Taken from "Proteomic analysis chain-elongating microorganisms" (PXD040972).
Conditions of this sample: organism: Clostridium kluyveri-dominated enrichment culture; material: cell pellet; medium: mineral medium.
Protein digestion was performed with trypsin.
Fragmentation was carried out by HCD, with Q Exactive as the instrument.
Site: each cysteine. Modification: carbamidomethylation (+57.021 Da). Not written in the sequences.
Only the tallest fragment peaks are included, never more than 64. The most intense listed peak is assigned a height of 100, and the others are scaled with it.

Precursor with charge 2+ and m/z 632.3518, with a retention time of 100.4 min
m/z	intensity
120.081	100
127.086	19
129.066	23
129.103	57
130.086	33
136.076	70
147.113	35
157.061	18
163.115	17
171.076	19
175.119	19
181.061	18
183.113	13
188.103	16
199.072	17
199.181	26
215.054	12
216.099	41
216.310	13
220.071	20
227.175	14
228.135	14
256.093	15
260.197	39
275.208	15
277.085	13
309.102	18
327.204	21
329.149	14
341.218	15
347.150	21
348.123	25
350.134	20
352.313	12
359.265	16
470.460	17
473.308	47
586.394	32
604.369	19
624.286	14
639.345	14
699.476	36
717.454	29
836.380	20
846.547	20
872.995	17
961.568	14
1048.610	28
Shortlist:
1. TNSDFLINVLK [high]
Precursor mass error: +1.6 ppm; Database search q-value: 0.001; Precursor neutral mass: 1262.689 Da; Order not shown by the fragments: T1-N2
What each peak is:
120.081  imm F
129.103  y1-H2O
473.308  y4
216.099  b2
260.197  y2
699.476  y6
147.113  y1
130.086  y1-NH3
586.394  y5
1048.610  y9
199.181  LI-CO internal
327.204  INV internal
846.547  y7
350.134  SDF internal
199.072  b2-NH3
359.265  y3
188.103  a2
341.218  LIN internal
227.175  LI internal
228.135  IN internal
961.568  y8